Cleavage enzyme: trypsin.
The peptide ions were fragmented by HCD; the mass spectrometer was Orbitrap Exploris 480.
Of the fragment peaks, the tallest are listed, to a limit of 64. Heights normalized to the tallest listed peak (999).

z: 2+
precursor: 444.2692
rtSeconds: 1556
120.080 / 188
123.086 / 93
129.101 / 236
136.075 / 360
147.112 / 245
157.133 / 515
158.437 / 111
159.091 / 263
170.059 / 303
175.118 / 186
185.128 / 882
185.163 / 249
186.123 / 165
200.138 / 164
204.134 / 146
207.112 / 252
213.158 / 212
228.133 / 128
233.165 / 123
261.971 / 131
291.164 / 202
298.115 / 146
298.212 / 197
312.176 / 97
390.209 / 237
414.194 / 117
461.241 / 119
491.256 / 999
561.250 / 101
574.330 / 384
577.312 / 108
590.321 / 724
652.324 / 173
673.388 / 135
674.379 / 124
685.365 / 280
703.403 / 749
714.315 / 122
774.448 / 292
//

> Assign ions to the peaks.
mz,ion
491.256,y5
185.128,b2
703.403,y7
590.321,y6
157.133,a2
774.448,y8
185.163,int IV-CO
390.209,y4
213.158,int IV
298.212,b3
175.118,y1

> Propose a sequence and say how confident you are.
IAIVTGASR
How sure: 0.99

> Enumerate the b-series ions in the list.
b2 and b3.

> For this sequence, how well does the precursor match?
The computed m/z is 444.2691; the error is therefore +0.3 ppm.

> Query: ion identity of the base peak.
The ion y5 accounts for m/z 491.256: the last 5 residues (TGASR), charge 1+.